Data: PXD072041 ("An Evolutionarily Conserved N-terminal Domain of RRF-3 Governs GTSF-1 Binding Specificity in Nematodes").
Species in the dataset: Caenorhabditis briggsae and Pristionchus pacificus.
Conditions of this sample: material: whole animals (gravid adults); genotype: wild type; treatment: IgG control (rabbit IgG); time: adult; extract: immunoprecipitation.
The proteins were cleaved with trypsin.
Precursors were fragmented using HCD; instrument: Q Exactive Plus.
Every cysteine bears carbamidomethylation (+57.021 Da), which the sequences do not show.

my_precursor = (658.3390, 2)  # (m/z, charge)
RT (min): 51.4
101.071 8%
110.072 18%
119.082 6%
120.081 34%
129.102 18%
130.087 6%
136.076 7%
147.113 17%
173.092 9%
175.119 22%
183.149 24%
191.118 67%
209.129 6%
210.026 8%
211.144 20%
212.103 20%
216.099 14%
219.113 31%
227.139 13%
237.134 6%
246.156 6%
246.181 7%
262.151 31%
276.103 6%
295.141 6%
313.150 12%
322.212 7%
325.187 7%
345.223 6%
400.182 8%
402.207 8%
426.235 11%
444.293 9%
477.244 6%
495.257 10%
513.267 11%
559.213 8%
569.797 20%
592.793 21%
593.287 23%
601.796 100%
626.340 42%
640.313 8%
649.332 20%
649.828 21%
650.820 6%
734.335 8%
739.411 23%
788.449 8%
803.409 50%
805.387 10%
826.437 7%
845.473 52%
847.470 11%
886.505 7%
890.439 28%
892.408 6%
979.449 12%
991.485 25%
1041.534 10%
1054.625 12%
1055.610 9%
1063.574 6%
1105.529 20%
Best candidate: LPNTSPM(ox)DVVAR (prob. 0.99)
Modified residues: oxidation on M7 | Theoretical neutral mass: 1314.6602 Da | Intensity explained: 56% | Source protein: Fln-1 (WBGene00111046, A0A2A6C239) | Residues whose order the peaks leave open: P6-D8
Peak labels:
| m/z | ion |
|---|---|
| 175.12 | y1 |
| 246.16 | y2 |
| 345.22 | y3 |
| 444.29 | y4 |
| 803.41 | y7 |
| 402.21 | y7^2 |
| 890.44 | y8 |
| 991.49 | y9 |
| 1105.53 | y10 |
| 601.80 | y11^2 |
| 211.14 | b2 |
| 325.19 | b3 |
| 426.24 | b4 |
| 513.27 | b5 |
| 739.41 | y7-CH4SO |
| 826.44 | y8-CH4SO |
| 1041.53 | y10-CH4SO |
| 569.80 | y11-CH4SO^2 |
| 592.79 | y11-H2O^2 |
| 495.26 | b5-H2O |
| 593.29 | b6-NH3 |
| 183.15 | a2 |
| 626.34 | prec-CH4SO^2 |
| 649.33 | prec-H2O^2 |
| 649.83 | prec-NH3^2 |
| 212.10 | internal PN |
| 216.10 | internal NT |
| 295.14 | internal PNT-H2O |
| 313.15 | internal PNT |
| 400.18 | internal PNTS |